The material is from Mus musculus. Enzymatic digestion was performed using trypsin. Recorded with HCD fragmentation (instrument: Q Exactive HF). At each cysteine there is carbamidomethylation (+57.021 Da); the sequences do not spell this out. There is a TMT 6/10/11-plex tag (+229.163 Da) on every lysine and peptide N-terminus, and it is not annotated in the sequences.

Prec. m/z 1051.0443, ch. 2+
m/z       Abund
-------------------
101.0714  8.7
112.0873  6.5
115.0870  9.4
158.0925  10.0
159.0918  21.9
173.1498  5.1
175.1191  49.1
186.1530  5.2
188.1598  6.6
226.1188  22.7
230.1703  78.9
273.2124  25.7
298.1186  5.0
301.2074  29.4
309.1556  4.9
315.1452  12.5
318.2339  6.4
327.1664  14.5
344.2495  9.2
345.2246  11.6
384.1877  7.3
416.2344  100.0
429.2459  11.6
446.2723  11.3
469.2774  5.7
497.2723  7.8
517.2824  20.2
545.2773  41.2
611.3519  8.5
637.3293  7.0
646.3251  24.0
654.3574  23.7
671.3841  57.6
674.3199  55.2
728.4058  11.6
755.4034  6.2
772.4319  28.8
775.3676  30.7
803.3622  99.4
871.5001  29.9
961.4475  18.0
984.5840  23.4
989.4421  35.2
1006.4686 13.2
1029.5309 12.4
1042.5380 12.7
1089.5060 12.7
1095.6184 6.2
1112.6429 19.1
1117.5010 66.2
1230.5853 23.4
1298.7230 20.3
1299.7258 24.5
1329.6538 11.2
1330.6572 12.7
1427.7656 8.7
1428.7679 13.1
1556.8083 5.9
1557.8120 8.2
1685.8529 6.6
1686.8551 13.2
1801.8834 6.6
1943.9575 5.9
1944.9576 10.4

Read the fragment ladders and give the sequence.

Taking the precursor at m/z 1051.0443 with its charge of 2+, we get a neutral mass of 2100.074 Da.

y series from the C-terminal end, starting value H2O + H+ (19.018):
y1 175.1191: +156.1013 = R
y3 345.2246: +170.1055 = a gap that could be A + V, or G + L/I
y4 446.2723: +101.0477 = T
y6 671.3841: +225.1118 = a gap that could be P + Q
y7 772.4319: +101.0478 = T
y8 871.5001: +99.0682 = V
y9 984.5840: +113.0839 = L/I
y10 1112.6429: +128.0589 = Q
y11 1298.7230: +186.0801 = W
y12 1427.7656: +129.0426 = E
y13 1556.8083: +129.0427 = E
y14 1685.8529: +129.0446 = E
The whole peptide (MH+) lies 415.23 above the last y ion, matching a gap that could be W, or A + D, or E + G, after taking off the terminal +229.16

Series: b; read from: N-terminus; start: a proton (1.007):
b1 301.2074: +300.2001 = A with the terminal +229.16
b2 416.2344: +115.0270 = D
b3 545.2773: +129.0429 = E
b4 674.3199: +129.0426 = E
b5 803.3622: +129.0423 = E
b6 989.4421: +186.0799 = W
b7 1117.5010: +128.0589 = Q
b8 1230.5853: +113.0843 = L/I
b9 1329.6538: +99.0685 = V

These singly charged ions give only part of the sequence: ADEEEWQLVT{225.1118}T{170.1055}R. Mass does not tell L from I, so L stands for either.

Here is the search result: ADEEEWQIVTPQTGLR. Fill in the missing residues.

225.1118 Da is PQ, whose residues add up to 225.111.
170.1055 Da is GL, whose residues add up to 170.106.
The peptide's calculated mass is 2100.069 Da.

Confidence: 99%
Explained peaks: 175.1191 -> y1 +R; 345.2246 -> y3 +GL; 446.2723 -> y4 +T; 671.3841 -> y6 +PQ; 772.4319 -> y7 +T; 871.5001 -> y8 +V; 984.5840 -> y9 +I; 1112.6429 -> y10 +Q; 1298.7230 -> y11 +W; 1427.7656 -> y12 +E; 1556.8083 -> y13 +E; 1685.8529 -> y14 +E; 301.2074 -> b1 +A; 416.2344 -> b2 +D; 545.2773 -> b3 +E; 674.3199 -> b4 +E; 803.3622 -> b5 +E; 989.4421 -> b6 +W; 1117.5010 -> b7 +Q; 1230.5853 -> b8 +I; 1329.6538 -> b9 +V; 158.0925 -> y1-NH3; 429.2459 -> y4-NH3; 654.3574 -> y6-NH3; 755.4034 -> y7-NH3; 1095.6184 -> y10-NH3; 273.2124 -> a1; 517.2824 -> a3; 646.3251 -> a4; 775.3676 -> a5; 961.4475 -> a6; 1089.5060 -> a7; 1042.5380 -> parent-NH3^2; 226.1188 -> internal-PQ; 309.1556 -> internal-TPQ-H2O; 315.1452 -> internal-WQ; 327.1664 -> internal-TPQ; 384.1877 -> internal-PQTG; 497.2723 -> internal-PQTGL; 101.0714 -> Imm-Q; 112.0873 -> Imm-R-NH3; 159.0918 -> Imm-W; 230.1703 -> intact tag; 1299.7258 -> y11 13C; 1330.6572 -> b9 13C; 1428.7679 -> y12 13C; 1557.8120 -> y13 13C; 1686.8551 -> y14 13C